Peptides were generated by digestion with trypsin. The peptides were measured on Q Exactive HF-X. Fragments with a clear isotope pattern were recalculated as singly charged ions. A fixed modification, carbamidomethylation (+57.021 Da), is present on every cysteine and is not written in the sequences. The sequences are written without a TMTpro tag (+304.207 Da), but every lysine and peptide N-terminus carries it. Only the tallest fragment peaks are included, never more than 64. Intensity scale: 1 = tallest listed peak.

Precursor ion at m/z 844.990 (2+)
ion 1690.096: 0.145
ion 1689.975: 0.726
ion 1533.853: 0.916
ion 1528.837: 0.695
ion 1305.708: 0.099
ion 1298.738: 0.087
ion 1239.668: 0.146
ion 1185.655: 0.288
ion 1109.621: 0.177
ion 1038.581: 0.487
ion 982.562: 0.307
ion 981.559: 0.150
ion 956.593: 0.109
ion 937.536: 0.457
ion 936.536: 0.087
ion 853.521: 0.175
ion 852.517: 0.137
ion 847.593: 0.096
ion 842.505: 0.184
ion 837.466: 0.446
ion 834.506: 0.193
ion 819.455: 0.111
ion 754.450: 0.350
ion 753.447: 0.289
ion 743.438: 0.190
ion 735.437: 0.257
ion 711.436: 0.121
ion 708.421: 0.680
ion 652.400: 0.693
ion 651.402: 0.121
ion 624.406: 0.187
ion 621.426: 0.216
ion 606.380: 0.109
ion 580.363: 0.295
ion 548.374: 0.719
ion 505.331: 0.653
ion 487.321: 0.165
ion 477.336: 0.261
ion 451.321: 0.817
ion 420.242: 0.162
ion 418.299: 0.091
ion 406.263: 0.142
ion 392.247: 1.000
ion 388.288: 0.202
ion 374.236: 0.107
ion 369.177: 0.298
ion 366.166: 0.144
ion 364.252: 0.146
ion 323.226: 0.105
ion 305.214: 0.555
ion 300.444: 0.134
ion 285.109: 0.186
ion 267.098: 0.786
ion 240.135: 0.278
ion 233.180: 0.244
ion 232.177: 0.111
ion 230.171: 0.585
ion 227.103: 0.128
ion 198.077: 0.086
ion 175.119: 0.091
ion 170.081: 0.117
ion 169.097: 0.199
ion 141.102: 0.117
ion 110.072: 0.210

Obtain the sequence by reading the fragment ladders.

For precursor m/z 844.990 and charge 2+: neutral mass 1687.965 Da.

y ladder as read from the C-terminus, with water plus a proton (19.018) as the base:
y1 451.321: +432.303 = K(+304.21)
y2 580.363: +129.042 = E
y3 651.402: +71.039 = A
y4 708.421: +57.019 = G
y5 837.466: +129.045 = E
y6 936.536: +99.070 = V
From: last y ion; to: whole peptide (MH+); difference: 752.44 = a gap of unknown composition

b ions in order from the N-terminus, measured from a proton (1.007):
b1 392.247: +391.240 = S with the terminal +304.21
b2 505.331: +113.084 = L/I
b3 652.400: +147.069 = F
b4 753.447: +101.047 = T
b5 852.517: +99.070 = V
b6 981.559: +129.042 = E
b7 1038.581: +57.022 = G
b8 1109.621: +71.040 = A
From the last b ion up to MH+ less water: 561.34 = a gap (could be E + K(+304.21), in either order)

The spectrum matches SIFTVEGAEK, whose calculated mass is 1687.964 Da. The ladders do not distinguish L from I.

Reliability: 99%
Identified fragments: 305.21 cleaved tag | 364.25 a1 | 392.25 b1 | 451.32 y1 | 477.34 a2 | 487.32 b2-H2O | 505.33 b2 | 580.36 y2 | 624.41 a3 | 651.40 y3 | 652.40 b3 | 708.42 y4 | 735.44 b4-H2O | 753.45 b4 | 819.46 y5-H2O | 834.51 b5-H2O | 837.47 y5 | 852.52 b5 | 936.54 y6 | 981.56 b6 | 1038.58 b7 | 1109.62 b8